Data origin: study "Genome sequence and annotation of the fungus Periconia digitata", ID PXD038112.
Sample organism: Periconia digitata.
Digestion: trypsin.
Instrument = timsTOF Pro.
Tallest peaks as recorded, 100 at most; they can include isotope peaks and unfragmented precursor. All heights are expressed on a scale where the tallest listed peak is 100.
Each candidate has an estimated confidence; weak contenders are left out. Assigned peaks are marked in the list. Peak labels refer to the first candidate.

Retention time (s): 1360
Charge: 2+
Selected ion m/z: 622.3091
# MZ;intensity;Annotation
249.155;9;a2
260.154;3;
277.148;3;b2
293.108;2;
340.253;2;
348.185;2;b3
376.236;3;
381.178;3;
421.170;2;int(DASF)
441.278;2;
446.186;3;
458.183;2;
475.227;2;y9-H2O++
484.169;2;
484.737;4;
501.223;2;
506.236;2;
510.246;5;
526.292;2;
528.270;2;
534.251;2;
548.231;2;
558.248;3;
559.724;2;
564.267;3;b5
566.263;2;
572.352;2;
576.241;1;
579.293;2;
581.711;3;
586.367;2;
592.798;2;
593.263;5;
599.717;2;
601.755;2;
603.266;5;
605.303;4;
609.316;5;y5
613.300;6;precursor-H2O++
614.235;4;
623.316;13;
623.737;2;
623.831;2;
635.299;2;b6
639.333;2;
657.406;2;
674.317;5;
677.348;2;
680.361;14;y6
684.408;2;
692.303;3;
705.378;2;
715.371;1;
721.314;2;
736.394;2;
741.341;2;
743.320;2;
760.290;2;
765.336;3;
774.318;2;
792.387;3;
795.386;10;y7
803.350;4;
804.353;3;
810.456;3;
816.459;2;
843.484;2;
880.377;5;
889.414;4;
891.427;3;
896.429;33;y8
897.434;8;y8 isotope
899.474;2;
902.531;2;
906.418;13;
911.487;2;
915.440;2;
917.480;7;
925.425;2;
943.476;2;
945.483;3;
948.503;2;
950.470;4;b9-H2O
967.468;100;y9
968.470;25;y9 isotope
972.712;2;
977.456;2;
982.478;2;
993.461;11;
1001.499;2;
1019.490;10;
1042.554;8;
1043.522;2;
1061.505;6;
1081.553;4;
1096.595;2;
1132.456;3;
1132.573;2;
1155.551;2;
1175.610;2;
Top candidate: YIATDASFVEK (99%)
Calculated monoisotopic mass: 1242.6132 Da | Error: -7.7 ppm | Intensity explained: 48% | Bond coverage: 5 of 10 | Protein: Sorting nexin MVP1 (PDIGIT_LOCUS14420, A0A9W4XWQ1) | Neutral mass: 1242.604 Da | Cleavage: one end was not made by the enzyme | Residues whose order the peaks leave open: Y1-I2, S7-K11